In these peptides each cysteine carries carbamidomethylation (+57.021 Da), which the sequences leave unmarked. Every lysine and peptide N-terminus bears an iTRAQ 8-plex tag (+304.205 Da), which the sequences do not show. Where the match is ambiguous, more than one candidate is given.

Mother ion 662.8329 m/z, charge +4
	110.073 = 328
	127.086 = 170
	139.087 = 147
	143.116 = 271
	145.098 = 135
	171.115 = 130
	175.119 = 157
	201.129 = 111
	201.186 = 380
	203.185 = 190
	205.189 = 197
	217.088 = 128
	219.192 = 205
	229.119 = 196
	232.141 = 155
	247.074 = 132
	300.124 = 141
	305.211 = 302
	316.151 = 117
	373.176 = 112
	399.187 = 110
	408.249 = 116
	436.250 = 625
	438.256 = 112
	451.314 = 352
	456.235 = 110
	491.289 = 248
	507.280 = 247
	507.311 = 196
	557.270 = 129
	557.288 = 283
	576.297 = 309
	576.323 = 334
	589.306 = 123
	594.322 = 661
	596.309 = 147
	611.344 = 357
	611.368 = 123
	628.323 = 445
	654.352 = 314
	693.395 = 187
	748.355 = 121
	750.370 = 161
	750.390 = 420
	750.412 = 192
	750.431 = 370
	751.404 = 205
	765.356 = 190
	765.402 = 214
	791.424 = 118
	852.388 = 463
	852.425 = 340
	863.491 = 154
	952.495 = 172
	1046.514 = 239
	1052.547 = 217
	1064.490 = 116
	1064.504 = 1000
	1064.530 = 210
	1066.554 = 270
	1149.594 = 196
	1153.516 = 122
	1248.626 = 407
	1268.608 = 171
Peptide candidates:
* MASVGLSDIAMDTTVSHATSHGR	99%
Chemical formula: C102[13C]7H182N33[15N]O38S2
Intensity explained: 32%
Bonds covered: 12 of 22
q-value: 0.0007
Neutral mass: 2647.302 Da
Order not shown by the fragments: S7-M11, D12-H17, S20-H21
Ion assignments: b3 594.322, b1 436.250, y6 628.323, b3-H2O 576.323, Imm-H 110.073, tag ion 305.211, y5 557.288, b2 507.280, b18²⁺ 1046.514, b5 750.412, b4 693.395, y12 1268.608, y1 175.119, y2 232.141, b6 863.491, y7-NH3 748.355, internal LSD 316.151, y4 456.235

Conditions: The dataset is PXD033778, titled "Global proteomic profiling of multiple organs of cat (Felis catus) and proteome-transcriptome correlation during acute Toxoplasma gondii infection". The sample is from Felis catus. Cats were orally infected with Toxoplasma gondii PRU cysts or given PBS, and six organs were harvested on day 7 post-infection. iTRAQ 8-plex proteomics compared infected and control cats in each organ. Sample conditions: time: 7 days post-infection. Proteins were cut into peptides with trypsin. These spectra were measured on TripleTOF 5600.